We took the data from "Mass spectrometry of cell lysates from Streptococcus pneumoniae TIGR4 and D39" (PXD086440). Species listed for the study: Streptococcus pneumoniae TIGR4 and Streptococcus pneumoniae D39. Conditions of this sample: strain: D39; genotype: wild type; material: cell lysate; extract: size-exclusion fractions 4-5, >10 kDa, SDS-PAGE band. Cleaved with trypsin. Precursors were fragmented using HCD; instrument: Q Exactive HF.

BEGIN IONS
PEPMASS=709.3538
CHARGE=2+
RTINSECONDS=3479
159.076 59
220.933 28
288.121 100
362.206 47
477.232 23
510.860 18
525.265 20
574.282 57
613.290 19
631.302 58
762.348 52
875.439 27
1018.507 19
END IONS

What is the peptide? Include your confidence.
TGEIAAIMGPN(+0.98)GTGK, high

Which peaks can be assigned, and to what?
159.076 [b2]; 288.121 [b3]; 362.206 [y4]; 477.232 [y5]; 525.265 [b6-18]; 574.282 [y6]; 613.290 [y7-18]; 631.302 [y7]; 762.348 [y8]; 875.439 [y9]

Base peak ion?
Peak m/z 288.121 -> b3: the first 3 residues (TGE), charge 1+.

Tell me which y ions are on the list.
y4, y5, y6, y7, y8 and y9.